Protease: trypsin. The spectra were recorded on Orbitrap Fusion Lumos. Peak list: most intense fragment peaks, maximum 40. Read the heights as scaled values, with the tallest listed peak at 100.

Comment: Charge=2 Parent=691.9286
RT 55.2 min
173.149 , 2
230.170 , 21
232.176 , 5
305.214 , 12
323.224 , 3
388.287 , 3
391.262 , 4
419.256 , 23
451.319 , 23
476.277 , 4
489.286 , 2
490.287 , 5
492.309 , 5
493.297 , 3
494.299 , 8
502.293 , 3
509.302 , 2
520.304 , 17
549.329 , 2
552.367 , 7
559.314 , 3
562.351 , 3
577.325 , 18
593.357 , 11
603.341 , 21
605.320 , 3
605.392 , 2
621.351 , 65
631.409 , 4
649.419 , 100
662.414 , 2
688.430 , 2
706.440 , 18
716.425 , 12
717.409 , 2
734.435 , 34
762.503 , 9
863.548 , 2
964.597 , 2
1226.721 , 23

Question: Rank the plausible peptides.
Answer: [+304.2071]-NTTIPTK[+304.2071] [almost certain, 99%]

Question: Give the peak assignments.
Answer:
intact tag	305.214
a1	391.262
b1	419.256
y1	451.319
a2	492.309
b2-H2O	502.293
b2	520.304
y2	552.367
a3	593.357
b3-H2O	603.341
b3	621.351
y3-H2O	631.409
y3	649.419
a4	706.440
b4-H2O	716.425
b4-NH3	717.409
b4	734.435
y4	762.503
y5	863.548
y6	964.597